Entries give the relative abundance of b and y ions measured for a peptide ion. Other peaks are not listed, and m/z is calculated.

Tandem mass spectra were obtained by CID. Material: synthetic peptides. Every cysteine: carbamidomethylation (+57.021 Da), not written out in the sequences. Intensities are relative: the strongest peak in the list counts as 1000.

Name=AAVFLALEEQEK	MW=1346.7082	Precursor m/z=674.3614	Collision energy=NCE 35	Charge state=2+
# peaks
[846.420, 1000] y7
[775.383, 831] y6
[662.299, 780] y5
[573.340, 667] b6
[533.257, 610] y4
[815.466, 563] b8
[502.302, 456] b5
[686.424, 396] b7
[959.504, 367] y8
[944.509, 340] b9
[1106.573, 314] y9
[1201.610, 234] b11
[404.214, 223] y3
[603.324, 194] y10^2+
[553.790, 127] y9^2+
[1072.567, 124] b10
[389.218, 114] b4
[242.150, 76] b3
[276.155, 53] y2
[1205.641, 40] y10
[388.195, 14] y6^2+
[638.843, 10] y11^2+
[480.256, 8] y8^2+
[423.714, 1] y7^2+
[1276.678, 1] y11

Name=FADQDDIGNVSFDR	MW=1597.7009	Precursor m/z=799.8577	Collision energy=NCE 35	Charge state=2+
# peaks
[524.246, 1000] y4
[794.379, 550] y7
[1075.469, 377] b10
[1137.517, 296] y10
[1022.490, 287] y9
[623.315, 266] y5
[907.463, 263] y8
[692.252, 212] b6
[690.805, 183] y12^2+
[737.358, 167] y6
[437.214, 143] y3
[577.225, 124] b5
[1380.603, 69] y12
[1424.596, 65] b13
[290.146, 63] y2
[726.323, 62] y13^2+
[462.198, 61] b4
[633.291, 60] y11^2+
[976.401, 56] b9
[862.358, 53] b8
[1265.576, 51] y11
[1162.501, 48] b11
[1309.570, 44] b12
[334.140, 37] b3
[569.262, 20] y10^2+
[805.336, 10] b7
[454.235, 9] y8^2+
[1451.640, 9] y13

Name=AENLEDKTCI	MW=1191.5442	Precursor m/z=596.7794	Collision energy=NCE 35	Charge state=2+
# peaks
[765.345, 1000] y6
[531.232, 659] b9^2+
[636.302, 541] y5
[901.426, 427] b8
[992.472, 346] y8
[1061.457, 292] b9
[428.214, 275] b4
[496.740, 251] y8^2+
[315.130, 241] b3
[557.257, 229] b5
[878.429, 224] y7
[292.133, 199] y2
[800.378, 189] b7
[672.284, 165] b6
[521.275, 158] y4
[393.180, 111] y3
[201.087, 102] b2
[451.217, 64] b8^2+
[561.261, 34] y9^2+
[383.176, 21] y6^2+
[439.718, 14] y7^2+
[1121.514, 1] y9

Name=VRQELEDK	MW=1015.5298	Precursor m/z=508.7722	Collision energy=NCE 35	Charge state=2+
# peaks
[755.405, 1000] b6
[870.432, 660] b7
[262.140, 559] y2
[626.362, 263] b5
[459.238, 145] y7^2+
[504.266, 104] y4
[391.182, 80] y3
[384.235, 66] b3
[256.177, 62] b2
[761.368, 51] y6
[513.278, 50] b4
[633.309, 49] y5
[147.113, 41] y1
[317.158, 38] y5^2+
[435.719, 35] b7^2+
[381.187, 28] y6^2+
[257.143, 19] b4^2+
[917.469, 2] y7

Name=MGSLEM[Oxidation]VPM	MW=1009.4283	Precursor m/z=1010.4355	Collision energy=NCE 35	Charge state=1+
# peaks
[764.332, 1000] b7
[665.263, 58] b6
[861.384, 50] b8
[518.228, 23] b5
[493.215, 11] y4
[879.395, 8] y8
[735.342, 5] y6
[389.185, 4] b4
[622.258, 4] y5
[346.180, 3] y3
[822.374, 2] y7

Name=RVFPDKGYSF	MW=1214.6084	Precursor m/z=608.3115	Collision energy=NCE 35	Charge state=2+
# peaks
[403.245, 1000] b3
[615.325, 561] b5
[743.420, 503] b6
[482.256, 306] b8^2+
[963.505, 238] b8
[813.378, 225] y7
[253.118, 214] y2
[800.441, 198] b7
[525.772, 195] b9^2+
[601.298, 123] y5
[473.203, 99] y4
[256.177, 74] b2
[308.166, 61] b5^2+
[500.298, 61] b4
[400.724, 60] b7^2+
[960.446, 48] y8
[416.182, 38] y3
[1059.515, 34] y9
[407.193, 30] y7^2+
[716.325, 22] y6
[372.214, 16] b6^2+
[1050.537, 10] b9
[480.727, 8] y8^2+
[301.153, 7] y5^2+

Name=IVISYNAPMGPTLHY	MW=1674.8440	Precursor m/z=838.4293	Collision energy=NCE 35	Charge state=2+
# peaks
[915.439, 1000] y8
[732.353, 322] y13^2+
[1100.519, 261] y10
[986.476, 256] y9
[761.419, 231] b7
[630.325, 170] y5
[1350.615, 152] y12
[687.346, 143] y6
[1263.583, 90] y11
[690.382, 73] b6
[1463.699, 49] y13
[989.512, 45] b9
[632.295, 35] y11^2+
[747.892, 30] b14^2+
[576.339, 28] b5
[675.811, 27] y12^2+
[1046.534, 26] b10
[413.276, 21] b4
[818.387, 21] y7
[326.244, 20] b3
[781.887, 20] y14^2+
[319.140, 16] y2
[533.272, 11] y4
[858.472, 11] b8
[1357.718, 10] b13
[432.224, 6] y3
[458.223, 4] y8^2+
[1244.634, 2] b12
[1143.587, 2] b11
[493.742, 1] y9^2+

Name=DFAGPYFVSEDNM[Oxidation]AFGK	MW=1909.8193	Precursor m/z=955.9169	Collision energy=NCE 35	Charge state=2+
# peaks
[1014.420, 1000] y9
[1113.488, 682] y10
[1113.489, 682] b10
[789.351, 607] y14^2+
[897.414, 601] b8
[798.345, 505] y7
[798.346, 505] b7
[760.840, 428] y13^2+
[824.869, 272] y15^2+
[898.403, 268] y16^2+
[1260.557, 247] y11
[927.388, 194] y8
[683.318, 162] y6
[1707.700, 161] b15
[1520.673, 146] y13
[651.277, 122] b6
[1577.694, 114] y14
[422.240, 110] y4
[1489.594, 71] b13
[351.203, 69] y3
[1228.516, 65] b11
[1560.631, 51] b14
[984.446, 49] b9
[569.275, 44] y5
[391.161, 44] b4
[1342.559, 36] b12
[1764.721, 32] b16
[334.140, 28] b3
[464.197, 23] y8^2+
[1423.620, 19] y12
[712.314, 8] y12^2+
[630.782, 4] y11^2+
[488.214, 4] b5

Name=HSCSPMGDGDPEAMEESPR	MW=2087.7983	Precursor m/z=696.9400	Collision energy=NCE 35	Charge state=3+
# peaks
[523.235, 1000] y9^2+
[1044.351, 587] b10
[1045.462, 548] y9
[865.808, 444] b16^2+
[671.245, 388] b13^2+
[909.324, 353] b17^2+
[736.766, 303] b14^2+
[617.289, 254] y5
[801.287, 234] b15^2+
[748.329, 231] y6
[359.204, 209] y3
[819.367, 149] y7
[488.246, 149] y4
[635.727, 123] b12^2+
[272.172, 105] y2
[757.276, 78] b7
[472.161, 78] b4
[436.655, 71] b8^2+
[522.679, 64] b10^2+
[580.748, 60] y10^2+
[872.303, 57] b8
[609.259, 54] y11^2+
[571.206, 52] b11^2+
[809.330, 52] y15^2+
[948.409, 42] y8
[929.324, 42] b9
[666.772, 37] y12^2+
[350.631, 34] b6^2+
[569.214, 31] b5
[385.129, 28] b3
[465.166, 28] b9^2+
[410.187, 22] y7^2+
[957.851, 21] b18^2+
[285.110, 20] b5^2+
[700.254, 19] b6
[1341.483, 15] b13
[976.377, 14] y18^2+
[1160.489, 14] y10
[374.668, 14] y6^2+
[379.141, 13] b7^2+
[1270.446, 11] b12
[1217.510, 10] y11
[225.098, 7] b2
[309.148, 6] y5^2+
[236.584, 5] b4^2+
[1389.559, 4] y13
[1472.524, 2] b14
[1141.404, 1] b11

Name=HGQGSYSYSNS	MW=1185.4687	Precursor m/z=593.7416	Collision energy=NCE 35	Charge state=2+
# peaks
[880.358, 1000] b8
[541.220, 541] b10^2+
[630.263, 415] b6
[967.390, 396] b9
[717.295, 362] b7
[307.125, 275] y3
[557.220, 270] y5
[470.188, 262] y4
[484.199, 216] b9^2+
[467.200, 162] b5
[440.683, 138] b8^2+
[220.093, 123] y2
[720.284, 95] y6
[1081.433, 36] b10
[380.168, 34] b4
[864.337, 32] y8
[323.146, 27] b3
[807.316, 24] y7
[195.088, 20] b2
[359.151, 10] b7^2+
[992.396, 10] y9
[234.104, 7] b5^2+
[315.635, 4] b6^2+
[1049.417, 1] y10

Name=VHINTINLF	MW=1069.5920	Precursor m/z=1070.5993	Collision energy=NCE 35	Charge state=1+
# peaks
[905.520, 1000] b8
[678.393, 277] b6
[792.436, 239] b7
[565.309, 71] b5
[464.262, 35] b4
[971.531, 34] y8
[350.219, 33] b3
[834.472, 28] y7
[721.388, 22] y6
[393.213, 19] y3
[607.345, 10] y5
[506.297, 5] y4

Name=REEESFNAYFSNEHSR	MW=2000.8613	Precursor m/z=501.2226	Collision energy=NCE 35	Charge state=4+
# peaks
[520.233, 1000] y8^2+
[482.212, 776] b8^2+
[612.773, 764] y10^2+
[438.702, 736] y7^2+
[555.752, 394] y9^2+
[408.851, 347] y10^3+
[680.794, 317] b11^2+
[631.268, 194] b5
[446.693, 182] b7^2+
[457.874, 179] y11^3+
[486.885, 150] y12^3+
[686.307, 143] y11^2+
[778.337, 93] b6
[572.913, 90] y14^3+
[365.167, 85] y6^2+
[544.236, 80] b4
[347.158, 79] y8^3+
[637.278, 78] b10^2+
[316.138, 57] b5^2+
[262.151, 57] y2
[642.295, 54] y5
[563.744, 47] b9^2+
[415.194, 46] b3
[729.327, 44] y6
[729.823, 44] y12^2+
[399.210, 43] y3
[389.672, 40] b6^2+
[580.913, 31] b14^3+
[321.651, 29] y5^2+
[963.417, 24] b8
[892.380, 21] b7
[286.151, 20] b2
[529.899, 17] y13^3+
[528.253, 17] y4
[175.119, 13] y1
[802.337, 13] b13^2+
[200.109, 10] y3^2+
[870.866, 7] b14^2+
[737.815, 6] b12^2+
[208.100, 3] b3^2+
[858.866, 3] y14^2+
[794.345, 3] y13^2+
[876.396, 3] y7
[923.387, 2] y15^2+
[1039.459, 1] y8
[1110.496, 1] y9
[914.382, 1] b15^2+